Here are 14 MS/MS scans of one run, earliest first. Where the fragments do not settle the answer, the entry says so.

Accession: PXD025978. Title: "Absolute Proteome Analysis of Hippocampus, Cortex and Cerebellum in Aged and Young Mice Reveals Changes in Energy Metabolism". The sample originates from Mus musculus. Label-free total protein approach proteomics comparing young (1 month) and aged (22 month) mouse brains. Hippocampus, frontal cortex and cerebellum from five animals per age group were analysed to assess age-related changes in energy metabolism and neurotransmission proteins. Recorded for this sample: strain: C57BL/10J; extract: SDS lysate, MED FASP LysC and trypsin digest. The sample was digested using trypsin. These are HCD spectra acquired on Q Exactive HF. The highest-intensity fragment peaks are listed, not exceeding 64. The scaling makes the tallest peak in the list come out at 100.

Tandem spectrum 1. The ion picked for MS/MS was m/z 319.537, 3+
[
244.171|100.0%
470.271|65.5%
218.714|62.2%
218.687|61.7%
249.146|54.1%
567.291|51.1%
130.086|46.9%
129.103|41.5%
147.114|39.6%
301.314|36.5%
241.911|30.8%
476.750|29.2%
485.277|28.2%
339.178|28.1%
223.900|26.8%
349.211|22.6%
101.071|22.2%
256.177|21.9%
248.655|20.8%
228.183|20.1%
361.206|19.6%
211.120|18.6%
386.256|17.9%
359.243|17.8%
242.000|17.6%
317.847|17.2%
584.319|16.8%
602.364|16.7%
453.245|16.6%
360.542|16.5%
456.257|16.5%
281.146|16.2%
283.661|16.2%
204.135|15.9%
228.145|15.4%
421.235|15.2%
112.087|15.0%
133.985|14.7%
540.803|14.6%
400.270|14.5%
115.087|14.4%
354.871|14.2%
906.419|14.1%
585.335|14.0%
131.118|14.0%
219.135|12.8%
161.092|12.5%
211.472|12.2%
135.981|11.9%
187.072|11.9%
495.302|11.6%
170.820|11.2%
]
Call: RVVDARLK - confident
Assignments: 147.114 is y1, 244.171 is y4++, 602.364 is y5, 256.177 is b2, 470.271 is b4, 349.211 is b6++, 129.103 is y1-H2O, 130.086 is y1-NH3, 585.335 is y5-NH3, 453.245 is b4-NH3, 228.183 is a2, 456.257 is int(DARL), 112.087 is R-NH3 immonium

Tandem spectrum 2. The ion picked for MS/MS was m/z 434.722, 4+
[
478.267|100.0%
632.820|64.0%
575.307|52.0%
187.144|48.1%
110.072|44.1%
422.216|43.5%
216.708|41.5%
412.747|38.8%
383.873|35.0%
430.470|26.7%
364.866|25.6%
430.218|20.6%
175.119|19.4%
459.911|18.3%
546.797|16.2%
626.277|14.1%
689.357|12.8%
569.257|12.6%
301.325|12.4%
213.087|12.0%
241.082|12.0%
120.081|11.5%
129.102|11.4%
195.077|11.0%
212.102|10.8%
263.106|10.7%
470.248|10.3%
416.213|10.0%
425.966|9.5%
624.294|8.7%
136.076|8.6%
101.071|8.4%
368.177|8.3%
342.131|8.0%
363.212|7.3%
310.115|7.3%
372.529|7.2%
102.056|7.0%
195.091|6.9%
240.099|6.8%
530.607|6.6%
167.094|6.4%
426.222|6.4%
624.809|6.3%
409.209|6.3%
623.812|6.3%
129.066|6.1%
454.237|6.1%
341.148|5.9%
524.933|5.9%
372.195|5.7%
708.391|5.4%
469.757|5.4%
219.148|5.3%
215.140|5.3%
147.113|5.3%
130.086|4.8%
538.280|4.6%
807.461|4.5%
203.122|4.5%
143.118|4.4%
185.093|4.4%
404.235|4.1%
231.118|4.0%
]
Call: QETLDGHMVVRSHAR - confident
Assignments: 175.119 is y1, 470.248 is y4, 363.212 is y6++, 412.747 is y7++, 478.267 is y8++, 546.797 is y9++, 364.866 is y9+++, 575.307 is y10++, 383.873 is y10+++, 632.820 is y11++, 422.216 is y11+++, 689.357 is y12++, 459.911 is y12+++, 708.391 is y6-NH3, 807.461 is y7-NH3, 404.235 is y7-NH3++, 469.757 is y8-NH3++, 538.280 is y9-NH3++, 623.812 is y11-H2O++, 240.099 is b2-H2O, 241.082 is b2-NH3, 341.148 is b3-H2O, 342.131 is b3-NH3, 569.257 is b5-H2O, 626.277 is b6-H2O, 624.809 is b11-H2O++, 101.071 is a1, 430.218 is prec-H2O++++, 430.470 is prec-NH3++++, 187.144 is int(TL-CO), 203.122 is int(MV-CO), 215.140 is int(TL), 231.118 is int(MV), 310.115 is int(DGH), 368.177 is int(HMV), 102.056 is E immonium, 110.072 is H immonium

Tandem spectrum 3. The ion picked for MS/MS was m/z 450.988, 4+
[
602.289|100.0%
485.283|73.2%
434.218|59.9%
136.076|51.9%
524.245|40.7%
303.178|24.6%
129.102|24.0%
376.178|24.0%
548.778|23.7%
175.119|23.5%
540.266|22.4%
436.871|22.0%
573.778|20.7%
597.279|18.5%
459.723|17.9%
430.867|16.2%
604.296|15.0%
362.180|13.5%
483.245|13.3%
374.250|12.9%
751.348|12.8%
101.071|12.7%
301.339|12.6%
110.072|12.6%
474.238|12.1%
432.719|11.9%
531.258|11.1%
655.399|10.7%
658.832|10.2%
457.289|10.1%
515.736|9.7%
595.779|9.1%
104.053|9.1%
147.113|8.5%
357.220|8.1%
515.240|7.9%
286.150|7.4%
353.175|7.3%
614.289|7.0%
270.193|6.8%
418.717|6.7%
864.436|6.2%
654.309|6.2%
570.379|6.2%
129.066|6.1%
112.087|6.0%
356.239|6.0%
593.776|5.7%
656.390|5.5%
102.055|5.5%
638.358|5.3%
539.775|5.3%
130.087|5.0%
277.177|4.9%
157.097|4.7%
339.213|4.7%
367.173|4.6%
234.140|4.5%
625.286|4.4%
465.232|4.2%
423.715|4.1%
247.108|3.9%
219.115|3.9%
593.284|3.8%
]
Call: RLSQIGVENTEENRR - confident
Assignments: 175.119 is y1, 459.723 is y7++, 524.245 is y8++, 573.778 is y9++, 602.289 is y10++, 658.832 is y11++, 270.193 is b2, 357.220 is b3, 485.283 is b4, 515.240 is y8-H2O++, 515.736 is y8-NH3++, 593.284 is y10-H2O++, 593.776 is y10-NH3++, 339.213 is b3-H2O, 234.140 is b4-H2O++, 638.358 is b6-NH3, 457.289 is a4, 101.071 is Q immonium, 102.055 is E immonium, 112.087 is R-NH3 immonium
Probably co-isolated: EERQAHLTNQYMQR (4+), giving 303.178 is y2, 434.218 is y3, 597.279 is y4, 614.289 is b5, 751.348 is b6, 864.436 is b7

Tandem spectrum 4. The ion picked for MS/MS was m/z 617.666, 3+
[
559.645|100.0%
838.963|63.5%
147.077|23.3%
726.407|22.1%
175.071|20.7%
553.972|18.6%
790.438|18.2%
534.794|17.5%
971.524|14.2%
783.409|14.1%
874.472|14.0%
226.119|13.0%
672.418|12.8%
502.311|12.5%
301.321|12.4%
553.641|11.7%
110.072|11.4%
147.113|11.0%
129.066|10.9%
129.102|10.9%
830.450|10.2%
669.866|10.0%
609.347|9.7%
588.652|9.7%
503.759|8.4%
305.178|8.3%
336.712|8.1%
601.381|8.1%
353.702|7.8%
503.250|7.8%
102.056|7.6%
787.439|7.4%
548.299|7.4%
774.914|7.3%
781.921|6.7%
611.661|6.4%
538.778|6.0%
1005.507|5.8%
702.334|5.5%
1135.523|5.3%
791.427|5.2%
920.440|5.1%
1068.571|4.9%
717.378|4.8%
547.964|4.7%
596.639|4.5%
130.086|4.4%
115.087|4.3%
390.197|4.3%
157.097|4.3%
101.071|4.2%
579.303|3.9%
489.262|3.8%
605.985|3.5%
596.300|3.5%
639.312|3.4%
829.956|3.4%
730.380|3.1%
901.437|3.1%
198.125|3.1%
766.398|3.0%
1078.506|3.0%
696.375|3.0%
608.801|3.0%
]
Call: SSPQIRNPPSDAVQRAK - confident
Assignments: 147.113 is y1, 502.311 is y4, 601.381 is y5, 672.418 is y6, 336.712 is y6++, 787.439 is y7, 874.472 is y8, 971.524 is y9, 1068.571 is y10, 534.794 is y10++, 669.866 is y12++, 726.407 is y13++, 790.438 is y14++, 838.963 is y15++, 559.645 is y15+++, 588.652 is y16+++, 175.071 is b2, 783.409 is b7, 489.262 is b9++, 129.102 is y1-H2O, 130.086 is y1-NH3, 781.921 is y14-NH3++, 829.956 is y15-H2O++, 830.450 is y15-NH3++, 147.077 is a2, 611.661 is prec-H2O+++, 198.125 is int(PQ-CO), 226.119 is int(PQ), 609.347 is int(PQIRN), 101.071 is Q immonium

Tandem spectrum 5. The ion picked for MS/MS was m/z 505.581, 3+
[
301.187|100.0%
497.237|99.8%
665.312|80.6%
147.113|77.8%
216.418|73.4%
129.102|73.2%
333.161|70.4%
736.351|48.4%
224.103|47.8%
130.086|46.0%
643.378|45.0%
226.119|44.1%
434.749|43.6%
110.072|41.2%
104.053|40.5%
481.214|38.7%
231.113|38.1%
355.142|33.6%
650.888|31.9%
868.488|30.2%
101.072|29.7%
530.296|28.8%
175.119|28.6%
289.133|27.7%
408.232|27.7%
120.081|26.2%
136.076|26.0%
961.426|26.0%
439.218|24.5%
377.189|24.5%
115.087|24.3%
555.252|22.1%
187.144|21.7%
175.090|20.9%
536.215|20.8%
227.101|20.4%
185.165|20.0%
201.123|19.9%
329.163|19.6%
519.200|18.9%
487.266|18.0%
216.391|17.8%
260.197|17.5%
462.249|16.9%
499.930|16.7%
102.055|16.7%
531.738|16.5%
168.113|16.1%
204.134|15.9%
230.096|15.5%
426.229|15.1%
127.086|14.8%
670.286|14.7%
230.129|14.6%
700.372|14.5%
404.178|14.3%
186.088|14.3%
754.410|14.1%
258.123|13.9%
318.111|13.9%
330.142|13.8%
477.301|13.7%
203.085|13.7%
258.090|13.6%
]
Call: MADSGGQPQLTQPGK - confident
Assignments: 147.113 is y1, 204.134 is y2, 301.187 is y3, 530.296 is y5, 643.378 is y6, 868.488 is y8, 434.749 is y8++, 203.085 is b2, 318.111 is b3, 129.102 is y1-H2O, 130.086 is y1-NH3, 754.410 is y7-NH3, 175.090 is a2, 330.142 is int(SGGQ), 101.072 is Q immonium, 104.053 is M immonium

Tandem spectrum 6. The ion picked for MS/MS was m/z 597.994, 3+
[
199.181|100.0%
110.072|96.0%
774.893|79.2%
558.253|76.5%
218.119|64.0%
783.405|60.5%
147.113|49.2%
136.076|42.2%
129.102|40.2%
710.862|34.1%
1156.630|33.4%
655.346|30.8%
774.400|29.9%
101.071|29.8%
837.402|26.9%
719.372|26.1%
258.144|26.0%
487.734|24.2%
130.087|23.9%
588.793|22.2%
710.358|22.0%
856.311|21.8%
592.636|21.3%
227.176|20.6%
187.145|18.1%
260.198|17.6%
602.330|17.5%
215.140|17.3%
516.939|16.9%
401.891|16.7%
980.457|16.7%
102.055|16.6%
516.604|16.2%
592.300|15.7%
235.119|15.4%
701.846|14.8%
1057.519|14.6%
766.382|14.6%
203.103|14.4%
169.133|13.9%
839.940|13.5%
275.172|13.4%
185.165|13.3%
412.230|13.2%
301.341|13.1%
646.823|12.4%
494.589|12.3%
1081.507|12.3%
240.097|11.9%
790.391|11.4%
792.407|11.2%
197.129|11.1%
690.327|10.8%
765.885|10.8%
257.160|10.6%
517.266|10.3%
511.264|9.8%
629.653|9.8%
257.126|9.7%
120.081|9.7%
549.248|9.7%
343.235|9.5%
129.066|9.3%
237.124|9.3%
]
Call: LIQQLEEERIQHQK - confident
Assignments: 147.113 is y1, 275.172 is y2, 412.230 is y3, 655.346 is y10++, 719.372 is y11++, 783.405 is y12++, 839.940 is y13++, 227.176 is b2, 129.102 is y1-H2O, 130.087 is y1-NH3, 257.160 is y2-H2O, 258.144 is y2-NH3, 710.862 is y11-NH3++, 774.400 is y12-H2O++, 774.893 is y12-NH3++, 199.181 is a2, 257.126 is int(QQ), 101.071 is Q immonium, 102.055 is E immonium, 110.072 is H immonium

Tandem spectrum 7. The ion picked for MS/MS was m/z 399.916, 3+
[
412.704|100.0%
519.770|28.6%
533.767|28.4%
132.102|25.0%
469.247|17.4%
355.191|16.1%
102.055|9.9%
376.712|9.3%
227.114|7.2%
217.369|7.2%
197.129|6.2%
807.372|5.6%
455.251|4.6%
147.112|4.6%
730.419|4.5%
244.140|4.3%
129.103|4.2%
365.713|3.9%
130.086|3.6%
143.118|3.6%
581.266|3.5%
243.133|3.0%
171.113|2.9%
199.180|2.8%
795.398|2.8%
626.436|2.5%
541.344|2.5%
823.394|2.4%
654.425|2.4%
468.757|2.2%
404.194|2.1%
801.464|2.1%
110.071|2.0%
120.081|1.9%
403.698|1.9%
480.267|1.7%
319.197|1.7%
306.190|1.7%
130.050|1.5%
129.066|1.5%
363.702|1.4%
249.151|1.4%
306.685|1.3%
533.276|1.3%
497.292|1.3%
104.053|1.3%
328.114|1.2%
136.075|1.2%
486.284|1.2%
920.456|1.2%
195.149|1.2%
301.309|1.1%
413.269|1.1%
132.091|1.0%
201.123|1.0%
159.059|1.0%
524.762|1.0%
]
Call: ILGLAPSRAATK - fairly confident
Assignments: 147.112 is y1, 319.197 is y3, 730.419 is y7, 365.713 is y7++, 801.464 is y8, 486.284 is y10++, 129.103 is y1-H2O, 130.086 is y1-NH3, 199.180 is a2

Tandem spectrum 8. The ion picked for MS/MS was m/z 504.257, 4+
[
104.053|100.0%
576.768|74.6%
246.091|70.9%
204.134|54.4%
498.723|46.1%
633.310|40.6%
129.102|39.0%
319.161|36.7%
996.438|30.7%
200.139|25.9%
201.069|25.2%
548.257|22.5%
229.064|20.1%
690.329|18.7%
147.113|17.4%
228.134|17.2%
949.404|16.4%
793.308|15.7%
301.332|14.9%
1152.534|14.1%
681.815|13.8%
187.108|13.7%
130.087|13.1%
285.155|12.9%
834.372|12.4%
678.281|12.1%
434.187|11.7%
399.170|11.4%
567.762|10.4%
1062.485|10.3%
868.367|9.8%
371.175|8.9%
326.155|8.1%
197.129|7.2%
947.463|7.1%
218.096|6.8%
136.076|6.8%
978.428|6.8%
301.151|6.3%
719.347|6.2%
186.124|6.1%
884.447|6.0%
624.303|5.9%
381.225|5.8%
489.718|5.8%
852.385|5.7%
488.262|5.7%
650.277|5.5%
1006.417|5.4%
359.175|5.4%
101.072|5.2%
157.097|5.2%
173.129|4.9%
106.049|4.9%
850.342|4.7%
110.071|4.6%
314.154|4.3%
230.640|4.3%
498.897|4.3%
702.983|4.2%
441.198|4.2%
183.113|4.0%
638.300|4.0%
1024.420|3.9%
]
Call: MRSIQESLGQSESLSPHK - tentative
Assignments: 147.113 is y1, 381.225 is y3, 884.447 is y8, 488.262 is b4, 129.102 is y1-H2O, 130.087 is y1-NH3, 101.072 is Q immonium, 104.053 is M immonium, 110.071 is H immonium

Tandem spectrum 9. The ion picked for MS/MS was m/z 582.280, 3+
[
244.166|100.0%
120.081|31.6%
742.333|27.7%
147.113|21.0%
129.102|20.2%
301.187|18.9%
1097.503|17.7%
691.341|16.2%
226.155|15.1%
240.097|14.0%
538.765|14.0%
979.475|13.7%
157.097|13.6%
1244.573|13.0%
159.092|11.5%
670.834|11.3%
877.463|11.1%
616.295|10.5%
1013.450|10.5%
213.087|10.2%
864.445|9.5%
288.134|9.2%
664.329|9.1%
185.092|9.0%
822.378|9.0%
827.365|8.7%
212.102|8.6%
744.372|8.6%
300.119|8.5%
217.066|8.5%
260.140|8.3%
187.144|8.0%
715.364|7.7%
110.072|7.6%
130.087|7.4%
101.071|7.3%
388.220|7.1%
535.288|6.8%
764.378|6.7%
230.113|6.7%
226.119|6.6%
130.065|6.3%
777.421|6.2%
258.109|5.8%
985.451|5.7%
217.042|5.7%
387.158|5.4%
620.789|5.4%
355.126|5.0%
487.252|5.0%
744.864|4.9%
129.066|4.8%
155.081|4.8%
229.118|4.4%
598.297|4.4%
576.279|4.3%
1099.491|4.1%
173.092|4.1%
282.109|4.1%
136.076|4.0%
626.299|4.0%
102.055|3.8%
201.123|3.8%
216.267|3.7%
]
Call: QEFPREGWVEQDPK - confident
Assignments: 147.113 is y1, 244.166 is y2, 487.252 is y4, 616.295 is y5, 715.364 is y6, 670.834 is y11++, 744.372 is y12++, 258.109 is b2, 129.102 is y1-H2O, 130.087 is y1-NH3, 226.155 is y2-H2O, 240.097 is b2-H2O, 827.365 is b7-NH3, 1013.450 is b8-NH3, 620.789 is b10-H2O++, 742.333 is b12-H2O++, 101.071 is a1, 230.113 is a2, 576.279 is prec-H2O+++, 185.092 is int(DP-CO), 201.123 is int(VE-CO), 213.087 is int(DP), 229.118 is int(VE), 102.055 is E immonium, 120.081 is F immonium, 159.092 is W immonium

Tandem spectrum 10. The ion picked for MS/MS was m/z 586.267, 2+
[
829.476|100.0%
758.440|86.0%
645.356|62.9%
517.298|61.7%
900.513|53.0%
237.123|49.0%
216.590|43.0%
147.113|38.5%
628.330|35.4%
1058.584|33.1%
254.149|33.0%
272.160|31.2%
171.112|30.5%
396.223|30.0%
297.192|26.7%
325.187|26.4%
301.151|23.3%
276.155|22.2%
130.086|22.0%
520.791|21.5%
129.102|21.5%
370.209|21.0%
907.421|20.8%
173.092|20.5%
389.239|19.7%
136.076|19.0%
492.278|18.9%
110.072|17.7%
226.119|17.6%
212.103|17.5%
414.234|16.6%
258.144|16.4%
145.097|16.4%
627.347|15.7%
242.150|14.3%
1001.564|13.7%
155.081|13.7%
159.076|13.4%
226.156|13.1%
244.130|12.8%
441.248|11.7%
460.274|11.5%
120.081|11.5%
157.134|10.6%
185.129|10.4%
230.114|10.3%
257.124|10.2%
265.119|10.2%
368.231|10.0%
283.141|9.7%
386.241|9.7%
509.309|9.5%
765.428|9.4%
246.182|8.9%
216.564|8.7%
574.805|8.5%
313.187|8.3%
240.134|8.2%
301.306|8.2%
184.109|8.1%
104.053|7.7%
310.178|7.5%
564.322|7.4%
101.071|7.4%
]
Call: TYASFYEYK - fairly confident
Assignments: 147.113 is y1, 310.178 is y2, 907.421 is y7, 265.119 is b2, 129.102 is y1-H2O, 130.086 is y1-NH3, 237.123 is a2, 120.081 is F immonium, 136.076 is Y immonium

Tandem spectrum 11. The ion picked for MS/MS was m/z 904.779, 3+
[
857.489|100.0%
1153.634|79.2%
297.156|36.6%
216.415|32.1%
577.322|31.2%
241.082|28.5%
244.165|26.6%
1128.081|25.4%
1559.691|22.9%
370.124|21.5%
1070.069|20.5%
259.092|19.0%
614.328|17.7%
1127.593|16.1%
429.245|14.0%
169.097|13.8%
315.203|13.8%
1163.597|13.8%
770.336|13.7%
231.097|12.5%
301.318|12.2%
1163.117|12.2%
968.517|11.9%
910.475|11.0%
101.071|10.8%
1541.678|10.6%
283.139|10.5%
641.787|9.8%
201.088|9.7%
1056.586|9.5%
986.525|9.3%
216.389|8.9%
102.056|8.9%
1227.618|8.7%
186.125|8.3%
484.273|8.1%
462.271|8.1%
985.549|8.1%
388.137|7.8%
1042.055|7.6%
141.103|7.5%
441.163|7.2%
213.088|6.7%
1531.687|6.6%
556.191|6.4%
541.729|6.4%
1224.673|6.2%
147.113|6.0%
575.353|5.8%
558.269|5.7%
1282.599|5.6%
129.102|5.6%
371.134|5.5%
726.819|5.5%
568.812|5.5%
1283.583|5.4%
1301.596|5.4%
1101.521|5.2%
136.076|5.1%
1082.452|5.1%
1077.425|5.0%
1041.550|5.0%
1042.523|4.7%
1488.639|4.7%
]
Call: EEEADGGGQARLSSTAPAQPGQLFAPK - confident
Assignments: 147.113 is y1, 244.165 is y2, 315.203 is y3, 462.271 is y4, 575.353 is y5, 857.489 is y8, 429.245 is y8++, 985.549 is y9, 1056.586 is y10, 1153.634 is y11, 577.322 is y11++, 1224.673 is y12, 1041.550 is y21++, 1070.069 is y22++, 1127.593 is y23++, 1163.117 is y24++, 1227.618 is y25++, 259.092 is b2, 388.137 is b3, 1488.639 is b15, 1559.691 is b16, 129.102 is y1-H2O, 968.517 is y9-NH3, 568.812 is y11-NH3++, 241.082 is b2-H2O, 370.124 is b3-H2O, 441.163 is b4-H2O, 556.191 is b5-H2O, 1082.452 is b11-H2O, 541.729 is b11-H2O++, 641.787 is b13-H2O++, 1541.678 is b16-H2O, 102.056 is a1, 231.097 is a2, 141.103 is int(AP-CO), 169.097 is int(AP), 201.088 is int(EA), 283.139 is int(QPG), 297.156 is int(PAQ), 614.328 is int(PGQLFA), 101.071 is Q immonium, 1042.055 is y21++ isotope

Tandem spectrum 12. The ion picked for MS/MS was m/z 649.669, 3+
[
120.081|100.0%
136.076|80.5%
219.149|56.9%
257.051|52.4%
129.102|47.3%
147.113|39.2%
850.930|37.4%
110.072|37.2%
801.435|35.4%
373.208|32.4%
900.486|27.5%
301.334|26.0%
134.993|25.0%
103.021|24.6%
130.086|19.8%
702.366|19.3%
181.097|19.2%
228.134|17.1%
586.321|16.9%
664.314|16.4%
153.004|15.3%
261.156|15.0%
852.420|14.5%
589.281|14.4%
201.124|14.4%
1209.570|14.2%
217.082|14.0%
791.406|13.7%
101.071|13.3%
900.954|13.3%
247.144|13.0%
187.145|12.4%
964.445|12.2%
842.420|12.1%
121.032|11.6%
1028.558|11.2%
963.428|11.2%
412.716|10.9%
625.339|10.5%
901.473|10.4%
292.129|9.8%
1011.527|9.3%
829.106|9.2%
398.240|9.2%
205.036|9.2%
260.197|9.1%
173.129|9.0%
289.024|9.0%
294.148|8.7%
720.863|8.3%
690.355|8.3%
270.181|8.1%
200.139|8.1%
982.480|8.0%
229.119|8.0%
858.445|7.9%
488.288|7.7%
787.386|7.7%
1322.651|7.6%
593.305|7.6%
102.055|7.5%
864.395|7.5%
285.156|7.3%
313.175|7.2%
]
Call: FVGNRMFIEDLHNLNK - confident
Assignments: 147.113 is y1, 261.156 is y2, 488.288 is y4, 625.339 is y5, 313.175 is y5++, 982.480 is y8, 850.930 is y14++, 247.144 is b2, 852.420 is b7, 1209.570 is b10, 1322.651 is b11, 787.386 is b13++, 900.954 is b15++, 129.102 is y1-H2O, 130.086 is y1-NH3, 842.420 is y14-NH3++, 219.149 is a2, 102.055 is E immonium, 110.072 is H immonium, 120.081 is F immonium
Probably co-isolated: LGVQVVITDPEK (2+), giving 270.181 is b3, 373.208 is y3, 398.240 is b4, 589.281 is y5, 702.366 is y6, 801.435 is y7, 1028.558 is y9

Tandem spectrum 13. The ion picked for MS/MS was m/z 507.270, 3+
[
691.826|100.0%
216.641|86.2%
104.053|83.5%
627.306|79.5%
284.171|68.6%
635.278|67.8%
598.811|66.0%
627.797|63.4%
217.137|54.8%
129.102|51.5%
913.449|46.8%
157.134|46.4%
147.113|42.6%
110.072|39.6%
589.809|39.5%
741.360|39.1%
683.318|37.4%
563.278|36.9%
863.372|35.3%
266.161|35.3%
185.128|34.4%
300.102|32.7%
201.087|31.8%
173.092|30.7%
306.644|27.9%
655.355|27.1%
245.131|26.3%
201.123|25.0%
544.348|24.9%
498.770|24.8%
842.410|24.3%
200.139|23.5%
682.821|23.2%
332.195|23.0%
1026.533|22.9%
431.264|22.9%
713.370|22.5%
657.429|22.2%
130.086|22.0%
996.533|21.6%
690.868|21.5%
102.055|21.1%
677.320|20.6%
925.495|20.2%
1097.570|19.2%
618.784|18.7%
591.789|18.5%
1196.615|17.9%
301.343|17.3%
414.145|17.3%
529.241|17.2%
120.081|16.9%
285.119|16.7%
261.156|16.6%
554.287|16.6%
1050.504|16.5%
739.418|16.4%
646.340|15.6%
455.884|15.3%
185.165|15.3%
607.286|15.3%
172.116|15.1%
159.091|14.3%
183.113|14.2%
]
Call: DRESFPMILVANK - confident
Assignments: 147.113 is y1, 261.156 is y2, 332.195 is y3, 431.264 is y4, 544.348 is y5, 657.429 is y6, 635.278 is b5, 863.372 is b7, 129.102 is y1-H2O, 130.086 is y1-NH3, 607.286 is a5, 102.055 is E immonium, 104.053 is M immonium, 120.081 is F immonium

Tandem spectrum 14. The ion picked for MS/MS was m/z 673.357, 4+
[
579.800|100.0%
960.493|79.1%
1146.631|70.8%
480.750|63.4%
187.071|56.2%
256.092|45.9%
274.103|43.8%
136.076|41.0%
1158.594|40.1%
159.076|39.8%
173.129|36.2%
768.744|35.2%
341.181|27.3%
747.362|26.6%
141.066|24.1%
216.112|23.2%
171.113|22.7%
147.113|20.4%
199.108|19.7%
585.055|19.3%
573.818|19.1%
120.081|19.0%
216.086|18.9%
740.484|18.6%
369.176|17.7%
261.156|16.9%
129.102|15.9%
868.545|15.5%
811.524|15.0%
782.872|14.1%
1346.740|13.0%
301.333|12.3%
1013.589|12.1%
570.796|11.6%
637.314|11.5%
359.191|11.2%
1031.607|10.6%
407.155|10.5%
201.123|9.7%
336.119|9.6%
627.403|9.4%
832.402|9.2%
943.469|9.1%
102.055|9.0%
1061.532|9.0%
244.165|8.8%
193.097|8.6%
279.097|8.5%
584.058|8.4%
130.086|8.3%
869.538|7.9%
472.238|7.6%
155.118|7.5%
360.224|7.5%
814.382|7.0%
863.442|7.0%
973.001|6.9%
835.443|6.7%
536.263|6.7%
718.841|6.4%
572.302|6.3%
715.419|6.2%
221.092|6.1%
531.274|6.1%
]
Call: GESIPIRLFLAGYDPTPTMRDVNK - confident
Assignments: 147.113 is y1, 261.156 is y2, 360.224 is y3, 863.442 is y7, 960.493 is y8, 480.750 is y8++, 1061.532 is y9, 531.274 is y9++, 1158.594 is y10, 579.800 is y10++, 637.314 is y11++, 718.841 is y12++, 747.362 is y13++, 782.872 is y14++, 768.744 is y20+++, 835.443 is y22+++, 187.071 is b2, 274.103 is b3, 129.102 is y1-H2O, 130.086 is y1-NH3, 943.469 is y8-NH3, 472.238 is y8-NH3++, 570.796 is y10-H2O++, 256.092 is b3-H2O, 369.176 is b4-H2O, 159.076 is a2, 171.113 is int(PT-CO), 173.129 is int(SI-CO), 193.097 is int(GY-CO), 199.108 is int(PT), 201.123 is int(SI), 221.092 is int(GY), 279.097 is int(YD), 336.119 is int(GYD), 407.155 is int(AGYD), 740.484 is int(PIRLFL), 102.055 is E immonium, 120.081 is F immonium, 136.076 is Y immonium